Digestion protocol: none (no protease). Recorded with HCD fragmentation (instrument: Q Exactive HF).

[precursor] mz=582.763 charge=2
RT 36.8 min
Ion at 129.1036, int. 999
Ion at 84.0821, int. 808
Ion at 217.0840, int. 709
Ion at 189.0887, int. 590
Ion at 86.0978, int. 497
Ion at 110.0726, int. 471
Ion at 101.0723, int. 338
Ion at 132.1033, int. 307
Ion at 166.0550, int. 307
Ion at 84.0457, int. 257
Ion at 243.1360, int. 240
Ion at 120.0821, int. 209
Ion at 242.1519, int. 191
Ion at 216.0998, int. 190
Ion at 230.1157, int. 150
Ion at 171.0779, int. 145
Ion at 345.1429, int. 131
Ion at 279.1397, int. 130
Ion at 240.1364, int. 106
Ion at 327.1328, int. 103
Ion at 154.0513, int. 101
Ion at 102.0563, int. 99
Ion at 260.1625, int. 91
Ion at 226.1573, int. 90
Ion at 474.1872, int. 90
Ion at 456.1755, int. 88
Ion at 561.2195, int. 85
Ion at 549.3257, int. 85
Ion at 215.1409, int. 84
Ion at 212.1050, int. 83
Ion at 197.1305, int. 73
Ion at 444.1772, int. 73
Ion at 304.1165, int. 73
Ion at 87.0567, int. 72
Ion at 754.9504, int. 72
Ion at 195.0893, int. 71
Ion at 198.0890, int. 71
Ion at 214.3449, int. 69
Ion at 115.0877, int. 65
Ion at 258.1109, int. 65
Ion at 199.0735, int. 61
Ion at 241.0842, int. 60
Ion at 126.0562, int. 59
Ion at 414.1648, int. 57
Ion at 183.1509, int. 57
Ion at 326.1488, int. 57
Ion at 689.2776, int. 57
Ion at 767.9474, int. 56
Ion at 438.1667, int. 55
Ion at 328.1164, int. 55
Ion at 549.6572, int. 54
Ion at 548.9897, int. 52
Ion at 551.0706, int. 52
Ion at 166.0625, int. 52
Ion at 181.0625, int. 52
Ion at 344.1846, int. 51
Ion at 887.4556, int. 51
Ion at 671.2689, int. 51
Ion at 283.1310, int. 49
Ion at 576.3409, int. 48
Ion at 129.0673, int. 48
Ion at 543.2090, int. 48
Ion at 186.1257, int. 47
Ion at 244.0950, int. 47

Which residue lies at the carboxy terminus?
L/I, leucine or isoleucine.

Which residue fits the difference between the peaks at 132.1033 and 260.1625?
For a gap of 128.0592, the match is glutamine (Q), with residue mass 128.0586.

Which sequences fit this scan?
SESQEENTQL
Estimated confidence: almost certain, 99%

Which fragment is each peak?
217.0840 b2; 189.0887 a2; 86.0978 imm. L/I; 101.0723 imm. Q; 132.1033 y1; 84.0457 imm. E-18; 243.1360 y2-17; 242.1519 y2-18; 345.1429 internal-ESQ; 327.1328 internal-ESQ-18; 102.0563 imm. E; 260.1625 y2; 474.1872 internal-ESQE; 561.2195 b5; 304.1165 b3; 87.0567 imm. N; 199.0735 b2-18; 414.1648 b4-18; 344.1846 y3-17; 543.2090 b5-18

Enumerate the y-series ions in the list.
y1 and y2.

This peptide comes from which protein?
1-phosphatidylinositol 4,5-bisphosphate phosphodiesterase beta-3 (PLCB3, Q01970), residues 1225 to 1234.

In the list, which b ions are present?
b2, b3 and b5.

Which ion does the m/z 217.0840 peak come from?
The annotation at m/z 217.0840 is b2, which stands for the first 2 residues (SE), charge 1+.